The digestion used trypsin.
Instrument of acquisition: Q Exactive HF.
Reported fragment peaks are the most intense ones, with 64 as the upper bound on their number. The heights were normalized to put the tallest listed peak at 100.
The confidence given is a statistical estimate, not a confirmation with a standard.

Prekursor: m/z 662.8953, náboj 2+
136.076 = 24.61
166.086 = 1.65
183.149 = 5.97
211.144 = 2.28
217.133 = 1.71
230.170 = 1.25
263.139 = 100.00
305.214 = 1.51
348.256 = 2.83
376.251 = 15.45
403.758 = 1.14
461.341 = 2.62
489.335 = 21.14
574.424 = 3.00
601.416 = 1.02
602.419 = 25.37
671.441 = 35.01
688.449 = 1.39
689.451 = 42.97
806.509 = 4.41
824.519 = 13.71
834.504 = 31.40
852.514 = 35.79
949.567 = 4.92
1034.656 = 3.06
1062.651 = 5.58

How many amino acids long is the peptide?
The peptide has 9 residues.

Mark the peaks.
y2 263.139; b4 689.451; b5 852.514; b4-H2O 671.441; b5-H2O 834.504; b3 602.419; immonium Y 136.076; b2 489.335; b1 376.251; a5 824.519; internal PL-CO 183.149; b7 1062.651; b6 949.567; a7 1034.656; a3 574.424; a1 348.256; a2 461.341; internal PL 211.144; y1 166.086; tag ion 305.214

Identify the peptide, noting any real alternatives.
  [TMTpro]-ALLSYPLPF, probability 0.99

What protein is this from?
Vesicular inhibitory amino acid transporter (Slc32a1, O35458), residues 390 to 398.

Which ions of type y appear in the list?
y1 and y2.

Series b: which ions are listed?
b1, b2, b3, b4, b5, b6 and b7.